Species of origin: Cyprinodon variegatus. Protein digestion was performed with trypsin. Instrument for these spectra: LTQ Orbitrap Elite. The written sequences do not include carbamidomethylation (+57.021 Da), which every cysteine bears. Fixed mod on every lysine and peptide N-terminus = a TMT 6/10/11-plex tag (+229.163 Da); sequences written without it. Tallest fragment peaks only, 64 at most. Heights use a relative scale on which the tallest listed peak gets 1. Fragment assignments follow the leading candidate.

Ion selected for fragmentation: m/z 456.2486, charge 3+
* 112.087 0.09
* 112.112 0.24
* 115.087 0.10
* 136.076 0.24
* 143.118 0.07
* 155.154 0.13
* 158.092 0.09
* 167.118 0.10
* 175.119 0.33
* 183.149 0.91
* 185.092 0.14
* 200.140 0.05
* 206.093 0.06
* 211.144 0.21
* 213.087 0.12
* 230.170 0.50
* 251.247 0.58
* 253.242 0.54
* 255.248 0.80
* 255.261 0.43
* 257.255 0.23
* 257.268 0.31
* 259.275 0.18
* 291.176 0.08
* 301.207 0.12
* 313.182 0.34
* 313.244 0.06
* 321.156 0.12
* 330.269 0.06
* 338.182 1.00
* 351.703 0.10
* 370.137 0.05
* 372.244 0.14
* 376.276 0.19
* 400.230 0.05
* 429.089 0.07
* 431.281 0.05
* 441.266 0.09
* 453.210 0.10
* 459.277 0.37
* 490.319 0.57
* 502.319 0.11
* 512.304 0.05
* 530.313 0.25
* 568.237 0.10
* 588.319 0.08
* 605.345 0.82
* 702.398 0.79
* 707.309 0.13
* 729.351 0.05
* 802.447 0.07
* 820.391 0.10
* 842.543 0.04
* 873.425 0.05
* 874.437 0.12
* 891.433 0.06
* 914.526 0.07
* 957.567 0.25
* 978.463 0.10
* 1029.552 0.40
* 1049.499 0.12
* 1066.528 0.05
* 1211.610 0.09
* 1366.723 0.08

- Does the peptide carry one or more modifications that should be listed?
  No modification to report.

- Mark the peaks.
  175.119 y1 +R | 338.182 y2 +Y | 453.210 y3 +D | 568.237 y4 +D | 1066.528 y9 | 301.207 b1 +A | 372.244 b2 +A | 459.277 b3 +S | 530.313 b4 +A | 914.526 b7 +LRD | 1029.552 b8 +D | 158.092 y1-17 | 321.156 y2-17 | 707.309 y5-17 | 820.391 y6-17 | 891.433 y7-17 | 978.463 y8-17 | 1049.499 y9-17 | 441.266 b3-18 | 512.304 b4-18 | 431.281 a3 | 502.319 a4 | 1366.723 parent | 112.087 Imm-R-17 | 136.076 Imm-Y | 230.170 tag ion

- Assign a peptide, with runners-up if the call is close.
  1. AASALRDDYR (almost certain)

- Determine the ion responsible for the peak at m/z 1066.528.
  That's y9 at m/z 1066.528, in other words the last 9 residues (ASALRDDYR), charge 1+.

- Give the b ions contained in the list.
  b1, b2, b3, b4, b7 and b8.

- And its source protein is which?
  Protein disulfide-isomerase (A0A3Q2DYC6), residues 163 to 172; it is shared, with other genes numbering 1.

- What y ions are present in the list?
  y1, y2, y3, y4 and y9.